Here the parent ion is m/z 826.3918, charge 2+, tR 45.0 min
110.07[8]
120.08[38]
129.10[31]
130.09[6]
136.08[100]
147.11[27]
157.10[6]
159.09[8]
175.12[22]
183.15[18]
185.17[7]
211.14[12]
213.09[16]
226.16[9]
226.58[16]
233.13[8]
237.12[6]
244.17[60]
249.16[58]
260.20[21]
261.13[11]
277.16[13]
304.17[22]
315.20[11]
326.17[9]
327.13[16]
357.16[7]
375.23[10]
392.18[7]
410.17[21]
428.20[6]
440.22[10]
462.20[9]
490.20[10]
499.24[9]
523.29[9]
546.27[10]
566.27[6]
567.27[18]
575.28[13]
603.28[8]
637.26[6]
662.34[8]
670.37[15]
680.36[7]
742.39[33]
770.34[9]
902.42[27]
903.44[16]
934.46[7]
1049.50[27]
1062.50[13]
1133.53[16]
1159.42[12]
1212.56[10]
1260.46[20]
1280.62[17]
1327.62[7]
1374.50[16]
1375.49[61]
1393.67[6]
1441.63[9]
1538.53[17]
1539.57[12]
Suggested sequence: LPDNYFC(cam)PVC(cam)AAPK
P(correct): 99%
Mods: carbamidomethylation on C7 and carbamidomethylation on C10 | Calculated monoisotopic mass: 1650.7534 Da | Error: +9.4 ppm | Explained intensity: 48% | Cleavages seen: 10 of 13 | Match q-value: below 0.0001 | Order not fixed by the main ion series: L1-P2, P8-V9, C10-A11
Interpreted peaks: 120.08 = immonium F, 129.10 = y1-H2O, 130.09 = y1-NH3, 136.08 = immonium Y, 147.11 = y1, 183.15 = a2, 211.14 = b2, 226.16 = y2-H2O, 244.17 = y2, 315.20 = y3, 326.17 = b3, 327.13 = int(PDN), 357.16 = int(C(cam)PV), 428.20 = int(PVC(cam)A), 440.22 = b4, 490.20 = int(PDNY), 499.24 = int(PVC(cam)AA), 546.27 = y5, 575.28 = a5, 603.28 = b5, 637.26 = int(PDNYF), 742.39 = y7, 902.42 = y8, 1049.50 = y9, 1212.56 = y10, 1441.63 = y12

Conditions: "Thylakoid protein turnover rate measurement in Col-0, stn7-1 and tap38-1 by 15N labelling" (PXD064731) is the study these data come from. The biological material was derived from Arabidopsis thaliana. Sample conditions: strain: Col-0; genotype: wild type; treatment: 15N metabolic labelling. The proteins were cleaved with trypsin. Measured on Orbitrap Exploris 240 (HCD).